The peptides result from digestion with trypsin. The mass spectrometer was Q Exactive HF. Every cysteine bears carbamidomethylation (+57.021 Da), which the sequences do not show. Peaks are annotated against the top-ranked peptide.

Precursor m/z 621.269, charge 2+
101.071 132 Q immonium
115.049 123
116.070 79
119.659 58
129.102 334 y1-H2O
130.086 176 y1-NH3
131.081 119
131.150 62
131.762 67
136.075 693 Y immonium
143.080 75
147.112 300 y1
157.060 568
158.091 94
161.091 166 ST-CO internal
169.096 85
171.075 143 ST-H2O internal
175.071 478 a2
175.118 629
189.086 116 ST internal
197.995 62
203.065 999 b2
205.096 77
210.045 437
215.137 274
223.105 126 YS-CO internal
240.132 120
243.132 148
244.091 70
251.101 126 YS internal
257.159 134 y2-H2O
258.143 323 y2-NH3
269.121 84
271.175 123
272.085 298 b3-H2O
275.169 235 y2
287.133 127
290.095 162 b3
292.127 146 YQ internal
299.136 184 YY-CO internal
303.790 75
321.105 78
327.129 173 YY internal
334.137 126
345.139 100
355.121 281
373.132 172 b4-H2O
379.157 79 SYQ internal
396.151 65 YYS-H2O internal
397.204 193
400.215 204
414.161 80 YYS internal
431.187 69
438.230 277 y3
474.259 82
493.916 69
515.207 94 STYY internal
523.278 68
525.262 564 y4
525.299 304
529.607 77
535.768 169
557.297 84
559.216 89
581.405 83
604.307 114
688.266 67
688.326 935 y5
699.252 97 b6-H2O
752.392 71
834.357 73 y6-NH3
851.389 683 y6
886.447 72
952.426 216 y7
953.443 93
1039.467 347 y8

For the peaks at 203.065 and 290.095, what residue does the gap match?
The residue mass of serine (S) is 87.032, which matches the gap of 87.030.

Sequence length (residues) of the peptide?
Residue count: 10.

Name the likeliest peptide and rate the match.
SDSTYYSYQK
Certainty: confident, 99%
Other possibilities: nothing close

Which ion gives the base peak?
m/z 203.065, ion b2, the first 2 residues (SD), charge 1+.

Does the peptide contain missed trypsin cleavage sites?
The peptide contains none.

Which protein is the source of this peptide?
Coadhesin-like (LOC116298718, A0A6P8I726, Actinia tenebrosa), residues 286 to 295.